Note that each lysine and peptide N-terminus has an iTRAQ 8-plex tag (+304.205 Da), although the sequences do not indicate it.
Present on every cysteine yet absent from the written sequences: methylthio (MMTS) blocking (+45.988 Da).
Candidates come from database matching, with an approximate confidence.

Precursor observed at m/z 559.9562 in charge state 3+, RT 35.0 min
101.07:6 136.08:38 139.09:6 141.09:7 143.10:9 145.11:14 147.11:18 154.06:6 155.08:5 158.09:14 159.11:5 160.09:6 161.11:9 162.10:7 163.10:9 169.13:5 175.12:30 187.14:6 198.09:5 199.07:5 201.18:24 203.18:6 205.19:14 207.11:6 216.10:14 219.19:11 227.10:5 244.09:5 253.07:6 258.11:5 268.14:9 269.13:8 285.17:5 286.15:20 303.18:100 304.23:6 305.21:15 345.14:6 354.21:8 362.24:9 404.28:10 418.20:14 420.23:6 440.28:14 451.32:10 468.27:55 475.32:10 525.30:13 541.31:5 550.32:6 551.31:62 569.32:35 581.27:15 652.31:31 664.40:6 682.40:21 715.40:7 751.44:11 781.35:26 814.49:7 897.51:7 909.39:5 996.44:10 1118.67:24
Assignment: YTISQEAYDQR
Chance of being right: 0.90
Modified residues: only the fixed ones
Theoretical neutral mass: 1676.8313 Da
Precursor error: +9.2 ppm
Share of listed intensity explained: 63%
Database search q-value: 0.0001
Measured neutral mass: 1676.847 Da
Residues the ladder does not order: none
What each peak is: 101.07 Imm-Q; 136.08 Imm-Y; 158.09 y1-NH3; 175.12 y1; 216.10 internal SQ; 244.09 internal DQ; 258.11 internal QE; 285.17 y2-H2O; 286.15 y2-NH3; 303.18 y2; 305.21 intact tag; 418.20 y3; 440.28 a1; 468.27 b1; 551.31 b2-H2O; 569.32 b2; 581.27 y4; 652.31 y5; 664.40 b3-H2O; 682.40 b3; 751.44 b4-H2O; 781.35 y6; 897.51 b5; 909.39 y7; 996.44 y8

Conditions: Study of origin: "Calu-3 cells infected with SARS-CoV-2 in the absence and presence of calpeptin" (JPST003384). The sample originates from Homo sapiens. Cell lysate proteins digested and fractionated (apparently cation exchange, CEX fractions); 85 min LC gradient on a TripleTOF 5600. Proteolysis: trypsin. Data were collected on TripleTOF 5600.